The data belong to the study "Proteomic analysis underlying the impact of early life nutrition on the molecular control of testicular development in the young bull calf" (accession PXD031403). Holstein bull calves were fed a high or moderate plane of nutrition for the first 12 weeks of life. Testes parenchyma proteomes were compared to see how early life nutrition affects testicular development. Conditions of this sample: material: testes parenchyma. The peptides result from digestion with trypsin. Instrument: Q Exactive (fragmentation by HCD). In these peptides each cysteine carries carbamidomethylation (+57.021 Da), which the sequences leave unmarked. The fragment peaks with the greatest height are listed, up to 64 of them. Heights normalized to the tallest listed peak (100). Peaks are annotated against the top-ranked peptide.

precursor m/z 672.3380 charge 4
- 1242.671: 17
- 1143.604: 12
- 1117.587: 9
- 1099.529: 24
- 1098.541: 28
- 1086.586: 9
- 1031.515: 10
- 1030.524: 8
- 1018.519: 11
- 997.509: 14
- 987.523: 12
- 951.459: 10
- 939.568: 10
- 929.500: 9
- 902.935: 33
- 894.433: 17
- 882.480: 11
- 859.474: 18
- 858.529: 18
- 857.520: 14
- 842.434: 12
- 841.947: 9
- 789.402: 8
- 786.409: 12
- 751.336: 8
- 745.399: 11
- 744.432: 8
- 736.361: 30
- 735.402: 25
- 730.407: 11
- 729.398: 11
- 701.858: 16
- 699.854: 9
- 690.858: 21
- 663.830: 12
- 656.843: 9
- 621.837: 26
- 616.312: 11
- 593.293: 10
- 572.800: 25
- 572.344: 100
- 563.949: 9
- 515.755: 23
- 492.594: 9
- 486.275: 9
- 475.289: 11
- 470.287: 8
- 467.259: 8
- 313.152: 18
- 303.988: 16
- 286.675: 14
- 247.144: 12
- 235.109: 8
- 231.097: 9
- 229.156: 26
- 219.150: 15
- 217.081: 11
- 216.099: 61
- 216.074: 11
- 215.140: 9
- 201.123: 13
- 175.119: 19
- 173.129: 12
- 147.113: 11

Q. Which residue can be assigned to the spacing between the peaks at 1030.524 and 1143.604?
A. It works out to 113.080, which fits leucine or isoleucine (L/I) (residue mass 113.084).

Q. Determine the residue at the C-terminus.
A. K (lysine).

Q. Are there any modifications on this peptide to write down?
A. No.

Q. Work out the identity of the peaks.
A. {"y(5)": 572.34, "internal-SQ": 216.10, "b(16)^2": 902.94, "b(13)-H2O^2": 736.36, "y(9)": 1098.54, "b(11)^2": 621.84, "y(6)": 735.40, "b(9)^2": 515.76, "internal-PSQ": 313.15, "b(16)-NH3^2": 894.43, "b(11)": 1242.67, "b(12)^2": 701.86, "y(5)^2": 286.68, "y(8)": 997.51, "internal-VT": 201.12, "b(10)": 1143.60, "internal-VT-CO": 173.13, "internal-TD": 217.08, "y(7)": 882.48, "y(1)": 147.11, "y(4)": 475.29, "internal-LLVC": 486.28, "b(15)^3": 563.95, "b(2)": 231.10, "b(9)": 1030.52}

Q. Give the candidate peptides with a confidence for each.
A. TEALNHHNLLVCSVTDFYPSQIK, probability 0.99

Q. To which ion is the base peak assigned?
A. At m/z 572.344 the ion is y(5), which denotes the last 5 residues (PSQIK), charge 1+.

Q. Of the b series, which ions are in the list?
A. b2, b9, b10, b11, b12, b15 and b16.

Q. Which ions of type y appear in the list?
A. y1, y4, y5, y6, y7, y8 and y9.

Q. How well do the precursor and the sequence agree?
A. The error is +0.3 ppm, given a calculated m/z of 672.3378.